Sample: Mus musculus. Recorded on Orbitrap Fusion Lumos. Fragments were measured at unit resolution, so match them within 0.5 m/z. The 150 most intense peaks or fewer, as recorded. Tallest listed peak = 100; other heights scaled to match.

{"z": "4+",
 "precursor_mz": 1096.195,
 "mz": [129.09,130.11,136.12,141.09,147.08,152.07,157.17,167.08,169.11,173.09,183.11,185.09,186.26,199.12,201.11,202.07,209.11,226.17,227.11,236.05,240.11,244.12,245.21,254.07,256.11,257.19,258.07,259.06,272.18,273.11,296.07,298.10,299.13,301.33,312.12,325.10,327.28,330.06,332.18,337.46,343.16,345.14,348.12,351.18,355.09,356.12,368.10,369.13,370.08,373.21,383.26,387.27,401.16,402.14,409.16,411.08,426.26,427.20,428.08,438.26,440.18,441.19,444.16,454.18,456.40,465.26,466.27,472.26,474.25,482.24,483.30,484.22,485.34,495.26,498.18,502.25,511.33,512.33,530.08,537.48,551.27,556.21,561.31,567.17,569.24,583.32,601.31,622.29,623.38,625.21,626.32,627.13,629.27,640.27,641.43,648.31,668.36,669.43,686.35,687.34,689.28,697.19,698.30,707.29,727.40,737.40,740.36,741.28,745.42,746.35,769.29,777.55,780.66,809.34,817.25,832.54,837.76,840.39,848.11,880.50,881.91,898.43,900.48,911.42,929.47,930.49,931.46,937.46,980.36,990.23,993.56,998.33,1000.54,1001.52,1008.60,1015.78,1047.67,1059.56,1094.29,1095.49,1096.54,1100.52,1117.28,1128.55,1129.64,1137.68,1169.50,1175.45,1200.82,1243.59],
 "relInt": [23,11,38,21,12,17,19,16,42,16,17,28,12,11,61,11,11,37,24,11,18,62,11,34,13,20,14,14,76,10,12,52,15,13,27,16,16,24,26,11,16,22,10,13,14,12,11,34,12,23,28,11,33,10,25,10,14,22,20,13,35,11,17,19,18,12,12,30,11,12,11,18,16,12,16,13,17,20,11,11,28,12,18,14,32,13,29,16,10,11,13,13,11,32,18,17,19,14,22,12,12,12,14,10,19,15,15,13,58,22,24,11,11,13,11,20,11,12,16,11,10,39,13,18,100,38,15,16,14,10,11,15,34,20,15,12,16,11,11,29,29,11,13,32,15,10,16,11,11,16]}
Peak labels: -
Candidates: no confident match
Measured neutral mass: 4380.751 Da